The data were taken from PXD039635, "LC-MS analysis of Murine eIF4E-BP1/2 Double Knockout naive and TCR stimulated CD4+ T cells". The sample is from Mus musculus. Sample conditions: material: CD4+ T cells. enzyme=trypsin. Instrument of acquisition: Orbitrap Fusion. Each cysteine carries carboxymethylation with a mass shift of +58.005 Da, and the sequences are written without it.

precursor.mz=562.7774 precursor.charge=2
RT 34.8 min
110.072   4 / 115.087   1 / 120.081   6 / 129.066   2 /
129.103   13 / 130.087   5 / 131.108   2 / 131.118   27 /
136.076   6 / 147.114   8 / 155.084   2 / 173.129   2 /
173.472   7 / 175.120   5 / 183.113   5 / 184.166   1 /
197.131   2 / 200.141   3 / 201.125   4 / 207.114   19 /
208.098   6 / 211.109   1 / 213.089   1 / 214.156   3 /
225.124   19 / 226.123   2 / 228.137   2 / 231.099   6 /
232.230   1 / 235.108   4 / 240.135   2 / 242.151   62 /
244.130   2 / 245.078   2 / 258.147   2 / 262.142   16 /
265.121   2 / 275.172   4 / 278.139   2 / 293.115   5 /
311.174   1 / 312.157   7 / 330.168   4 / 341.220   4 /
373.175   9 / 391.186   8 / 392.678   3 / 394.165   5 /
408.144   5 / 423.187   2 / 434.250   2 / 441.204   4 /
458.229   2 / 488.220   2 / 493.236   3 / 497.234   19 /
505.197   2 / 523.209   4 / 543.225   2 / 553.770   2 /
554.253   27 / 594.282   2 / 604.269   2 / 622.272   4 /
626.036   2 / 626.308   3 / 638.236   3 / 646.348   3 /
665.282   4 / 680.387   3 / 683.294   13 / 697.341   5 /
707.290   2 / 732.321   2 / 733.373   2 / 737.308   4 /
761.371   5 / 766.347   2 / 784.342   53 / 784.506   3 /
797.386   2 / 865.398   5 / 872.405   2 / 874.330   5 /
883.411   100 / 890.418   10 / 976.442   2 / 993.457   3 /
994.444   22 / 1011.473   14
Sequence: IQVTEYEDK
Estimated confidence: near certain
Calculated monoisotopic mass: 1123.5397 Da
Error: +0.5 ppm
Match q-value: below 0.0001
Source protein: T-cell surface glycoprotein CD3 delta chain (Cd3d, P04235)
Protein positions: 24-32
Taxon: Mus musculus
Observed mass: 1123.540 Da
Order taken from the database: none
Annotated peaks: y1-H2O+ 129.10 | y1-NH3+ 130.09 | imm Y 136.08 | y1+ 147.11 | internal VT-CO 173.13 | internal VT-H2O 183.11 | internal QV-CO 200.14 | internal VT 201.13 | internal TE-H2O 213.09 | a2+ 214.16 | b2-NH3+ 225.12 | internal QV 228.14 | internal TE 231.10 | b2+ 242.15 | y2-H2O+ 244.13 | internal ED 245.08 | y2+ 262.14 | internal EY-CO 265.12 | internal EY 293.12 | internal VTE-H2O 312.16 | internal VTE 330.17 | b3+ 341.22 | y3-H2O+ 373.18 | y3+ 391.19 | y6++ 392.68 | internal TEY 394.17 | internal YED 408.14 | internal QVTE 458.23 | internal VTEY 493.24 | y8-H2O++ 497.23 | internal TEYE 523.21 | y4+ 554.25 | y5-H2O+ 665.28 | y5+ 683.29 | y6+ 784.34 | y7-H2O+ 865.40 | y7+ 883.41 | y8-H2O+ 993.46 | y8-NH3+ 994.44 | y8+ 1011.47